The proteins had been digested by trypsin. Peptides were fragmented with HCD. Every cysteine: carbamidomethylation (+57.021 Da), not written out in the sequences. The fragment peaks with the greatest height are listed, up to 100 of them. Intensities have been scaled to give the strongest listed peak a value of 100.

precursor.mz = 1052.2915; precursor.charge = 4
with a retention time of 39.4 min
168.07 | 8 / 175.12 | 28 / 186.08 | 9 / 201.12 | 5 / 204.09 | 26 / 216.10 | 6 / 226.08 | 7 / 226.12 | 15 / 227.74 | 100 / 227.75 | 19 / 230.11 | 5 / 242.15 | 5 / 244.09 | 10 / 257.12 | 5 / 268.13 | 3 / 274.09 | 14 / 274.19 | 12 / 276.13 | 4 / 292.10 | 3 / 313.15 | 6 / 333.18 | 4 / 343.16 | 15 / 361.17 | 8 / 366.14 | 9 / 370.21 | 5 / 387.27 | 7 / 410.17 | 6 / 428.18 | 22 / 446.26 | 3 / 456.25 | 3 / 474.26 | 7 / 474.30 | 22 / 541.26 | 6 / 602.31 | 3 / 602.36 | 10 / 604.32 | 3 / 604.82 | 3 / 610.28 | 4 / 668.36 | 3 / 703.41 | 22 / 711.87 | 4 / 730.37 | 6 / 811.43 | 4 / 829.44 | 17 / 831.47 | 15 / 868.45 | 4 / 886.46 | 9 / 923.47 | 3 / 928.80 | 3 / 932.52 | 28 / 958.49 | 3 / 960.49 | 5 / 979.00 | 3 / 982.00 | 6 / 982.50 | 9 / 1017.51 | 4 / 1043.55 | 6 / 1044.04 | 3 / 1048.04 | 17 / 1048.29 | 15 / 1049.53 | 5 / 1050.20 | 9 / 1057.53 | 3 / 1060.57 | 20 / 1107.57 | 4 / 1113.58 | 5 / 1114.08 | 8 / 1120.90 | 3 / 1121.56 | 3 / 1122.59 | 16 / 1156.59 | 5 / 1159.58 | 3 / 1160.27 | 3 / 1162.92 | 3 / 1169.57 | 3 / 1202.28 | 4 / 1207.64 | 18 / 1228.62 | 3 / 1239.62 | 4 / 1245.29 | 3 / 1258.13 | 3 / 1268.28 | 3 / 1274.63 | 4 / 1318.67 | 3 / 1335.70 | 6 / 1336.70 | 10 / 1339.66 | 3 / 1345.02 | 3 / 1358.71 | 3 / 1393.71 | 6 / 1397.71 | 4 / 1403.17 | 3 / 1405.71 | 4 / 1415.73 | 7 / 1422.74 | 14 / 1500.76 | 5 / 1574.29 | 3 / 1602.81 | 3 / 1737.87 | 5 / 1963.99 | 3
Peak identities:
175.12,y1
201.12,internal SL
216.10,internal QS
226.12,internal PQ
230.11,internal QT
242.15,internal IQ
244.09,b3-H2O
257.12,internal QQ
274.19,y2
276.13,internal QF
313.15,internal PQS
333.18,a4
343.16,b4-H2O
361.17,b4
370.21,internal IQQ
387.27,y3
428.18,internal PQSD
446.26,a5
456.25,b5-H2O
474.26,b5
474.30,y4
541.26,internal PQSDL
602.31,b6
602.36,y5
604.32,y10^2
604.82,y10^2 isotope
668.36,y11^2
703.41,y6
711.87,y12^2
730.37,b7
811.43,b8-H2O
829.44,b8
831.47,y7
868.45,b9-H2O
886.46,b9
923.47,b19^2
932.52,y8
982.00,y17^2
982.50,y17^2 isotope
1043.55,y9-NH3
1048.04,precursor-NH3^4
1048.29,precursor-NH3^4 isotope
1057.53,b22-NH3^2
1060.57,y9
1107.57,y31^3
1113.58,b23-H2O^2
1114.08,b23-NH3^2
1122.59,b23^2
1159.58,y33^3
1202.28,y34^3
1207.64,y10
1318.67,y11-NH3
1335.70,y11
1405.71,y12-NH3
1422.74,y12
1737.87,y15
Matches: {"SSSVIQQVGPPLAQGTHSAPTSLPQSDLSQFQTQTQSLVR": 0.99}
Chemical formula: C180H293N53O63
Calculated mass: 4205.1353 Da
Precursor error: +0.4 ppm
Share of listed intensity explained: 60%
Bond coverage: 21 of 39
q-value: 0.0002
Precursor neutral mass: 4205.137 Da
Order taken from the database: S1-V4, P10-A19, P20-L23, P24-Q25, S26-L28